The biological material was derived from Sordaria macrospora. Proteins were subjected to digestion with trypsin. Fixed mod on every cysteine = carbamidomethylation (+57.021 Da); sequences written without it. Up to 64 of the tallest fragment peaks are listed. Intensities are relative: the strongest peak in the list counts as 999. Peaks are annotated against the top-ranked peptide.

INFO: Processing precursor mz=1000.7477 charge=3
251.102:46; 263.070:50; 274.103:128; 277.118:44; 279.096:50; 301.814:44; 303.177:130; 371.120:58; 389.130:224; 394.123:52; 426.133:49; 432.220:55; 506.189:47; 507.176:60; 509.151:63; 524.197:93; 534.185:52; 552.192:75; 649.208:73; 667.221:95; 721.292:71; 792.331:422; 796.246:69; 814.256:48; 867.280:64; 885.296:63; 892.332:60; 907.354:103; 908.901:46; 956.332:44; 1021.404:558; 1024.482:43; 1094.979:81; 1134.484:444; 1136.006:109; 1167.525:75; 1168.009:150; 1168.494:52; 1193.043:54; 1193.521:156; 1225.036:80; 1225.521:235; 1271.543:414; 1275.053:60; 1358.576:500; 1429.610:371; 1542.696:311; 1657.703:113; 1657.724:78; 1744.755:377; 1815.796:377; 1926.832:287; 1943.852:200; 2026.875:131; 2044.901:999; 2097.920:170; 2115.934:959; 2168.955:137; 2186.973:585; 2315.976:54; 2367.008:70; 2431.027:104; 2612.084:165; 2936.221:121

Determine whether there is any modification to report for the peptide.
Yes (oxidation on M7).

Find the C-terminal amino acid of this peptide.
R = arginine.

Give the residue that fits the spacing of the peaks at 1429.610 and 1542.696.
The gap is 113.086, which matches leucine or isoleucine (L/I), residue mass 113.084.

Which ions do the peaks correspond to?
ion	m/z
y2	303.177
y3	432.220
y5	721.292
y6	792.331
y7	907.354
y8	1021.404
y9	1134.484
y10	1271.543
y11	1358.576
y12	1429.610
y13	1542.696
y14	1657.724
y15	1744.755
y16	1815.796
y17	1943.852
y18	2044.901
y19	2115.934
y20	2186.973
y23	2612.084
b3	274.103
b4	389.130
b5	552.192
b6	667.221
b7	814.256
b8	885.296
b9	956.332
y17-NH3	1926.832
y18-H2O	2026.875
y19-H2O	2097.920
y20-H2O	2168.955
y22-H2O	2431.027
b4-H2O	371.120
b5-H2O	534.185
b6-H2O	649.208
b7-H2O	796.246
b8-H2O	867.280
b9-CH4SO	892.332
a5	524.197
int DY-CO	251.102
int DM[Oxidation]	263.070
int DY	279.096
int DDY	394.123
int YDM[Oxidation]	426.133
int DDYD	509.151

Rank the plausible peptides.
SADDYDM[Oxidation]AATQASDLASHINDACEEQR (confidence 0.99)

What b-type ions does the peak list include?
b3, b4, b5, b6, b7, b8 and b9.

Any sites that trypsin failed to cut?
No missed cleavages.

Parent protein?
Uncharacterized protein (SMACR_01474, A0A8S8ZUC3), residues 774 to 800.

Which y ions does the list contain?
y2, y3, y5, y6, y7, y8, y9, y10, y11, y12, y13, y14, y15, y16, y17, y18, y19, y20 and y23.